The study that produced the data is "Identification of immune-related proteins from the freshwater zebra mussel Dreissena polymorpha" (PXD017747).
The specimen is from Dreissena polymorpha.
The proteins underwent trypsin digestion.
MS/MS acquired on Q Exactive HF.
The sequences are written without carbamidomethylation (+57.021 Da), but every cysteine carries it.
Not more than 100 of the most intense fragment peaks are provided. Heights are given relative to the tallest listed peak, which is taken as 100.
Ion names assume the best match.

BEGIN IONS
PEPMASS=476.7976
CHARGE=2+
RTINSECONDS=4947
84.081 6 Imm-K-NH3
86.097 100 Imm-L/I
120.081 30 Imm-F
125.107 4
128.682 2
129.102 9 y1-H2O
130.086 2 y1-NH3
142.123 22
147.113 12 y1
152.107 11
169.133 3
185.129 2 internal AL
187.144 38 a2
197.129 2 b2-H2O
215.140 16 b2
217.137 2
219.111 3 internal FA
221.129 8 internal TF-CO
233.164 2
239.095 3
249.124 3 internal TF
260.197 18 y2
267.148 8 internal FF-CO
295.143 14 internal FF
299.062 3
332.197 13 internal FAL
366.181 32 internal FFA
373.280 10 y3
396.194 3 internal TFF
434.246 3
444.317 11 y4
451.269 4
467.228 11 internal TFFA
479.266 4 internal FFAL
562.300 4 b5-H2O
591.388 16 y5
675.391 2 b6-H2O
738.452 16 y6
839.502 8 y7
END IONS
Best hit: LTFFALLK (confidence 0.99)
Formula: C49H77N9O10; Calculated monoisotopic mass: 951.5793 Da; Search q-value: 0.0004; Neutral mass: 951.581 Da